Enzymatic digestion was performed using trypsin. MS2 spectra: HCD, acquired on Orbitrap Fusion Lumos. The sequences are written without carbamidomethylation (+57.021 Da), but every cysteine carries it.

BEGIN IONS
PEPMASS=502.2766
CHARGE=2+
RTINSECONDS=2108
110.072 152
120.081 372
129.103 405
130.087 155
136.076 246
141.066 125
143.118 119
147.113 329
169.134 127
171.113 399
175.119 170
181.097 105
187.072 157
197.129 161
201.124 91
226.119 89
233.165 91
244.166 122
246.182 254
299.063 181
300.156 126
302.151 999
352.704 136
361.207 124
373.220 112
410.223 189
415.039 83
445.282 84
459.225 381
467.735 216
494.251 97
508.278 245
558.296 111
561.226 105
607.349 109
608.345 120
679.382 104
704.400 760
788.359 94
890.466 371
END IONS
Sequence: LGEPVFDVK, 99%
Mods: none | Calculated mass: 1002.5386 Da | Precursor mass error: +0.0 ppm | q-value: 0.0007 | Observed mass: 1002.539 Da
Marked peaks: 120.081: immonium F; 129.103: y1-H2O; 130.087: y1-NH3; 143.118: a2; 147.113: y1; 169.134: internal PV-CO; 171.113: b2; 187.072: internal GE; 197.129: internal PV; 246.182: y2; 300.156: b3; 352.704: y6 2+; 361.207: y3; 459.225: internal PVFD; 508.278: y4; 558.296: internal PVFDV; 607.349: y5; 704.400: y6; 890.466: y8